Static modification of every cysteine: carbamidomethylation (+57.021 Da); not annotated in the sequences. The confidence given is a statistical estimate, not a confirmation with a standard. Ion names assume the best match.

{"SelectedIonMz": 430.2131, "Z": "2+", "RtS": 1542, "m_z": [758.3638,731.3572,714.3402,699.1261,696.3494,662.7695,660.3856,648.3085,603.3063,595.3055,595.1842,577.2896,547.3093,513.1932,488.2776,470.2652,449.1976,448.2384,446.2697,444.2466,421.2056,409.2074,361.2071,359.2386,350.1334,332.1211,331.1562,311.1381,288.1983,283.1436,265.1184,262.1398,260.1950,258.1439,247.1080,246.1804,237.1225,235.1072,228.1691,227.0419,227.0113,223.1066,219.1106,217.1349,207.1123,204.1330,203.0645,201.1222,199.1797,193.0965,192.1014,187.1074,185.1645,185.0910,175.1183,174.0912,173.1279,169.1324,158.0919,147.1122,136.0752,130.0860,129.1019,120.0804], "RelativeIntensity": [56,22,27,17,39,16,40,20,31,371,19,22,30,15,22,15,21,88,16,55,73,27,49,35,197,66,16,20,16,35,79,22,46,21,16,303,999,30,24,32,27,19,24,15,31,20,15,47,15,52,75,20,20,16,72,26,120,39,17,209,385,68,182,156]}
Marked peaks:
120.0804,imm. F
129.1019,y1-H2O
130.0860,y1-NH3
136.0752,imm. Y
147.1122,y1
203.0645,internal SD
207.1123,internal FS-CO
228.1691,y2-H2O
235.1072,internal FS
237.1225,a2
246.1804,y2
247.1080,b2-H2O
265.1184,b2
283.1436,internal YF-CO
311.1381,internal YF
332.1211,internal FSD-H2O
350.1334,internal FSD
361.2071,y3
421.2056,precursor-H2O^2
448.2384,y4
449.1976,internal FSDV
513.1932,internal YFSD
595.3055,y5
758.3638,y6
Top candidate: TYFSDVK
Est. probability: 99%
PTMs: none
Precursor error: -0.8 ppm
Share of listed intensity explained: 74%
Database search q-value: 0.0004
Species: Homo sapiens
Stretches of unproven order: none

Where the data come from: In terms of species, the sample is from Homo sapiens. Sample conditions: strain: HepG2-NTCP-K7; material: cell extract; time: 5 min; extract: streptavidin bead pull-down, urea elution. The protease used was trypsin. For these measurements the instrument was Orbitrap Exploris 480 and fragmentation was done by HCD.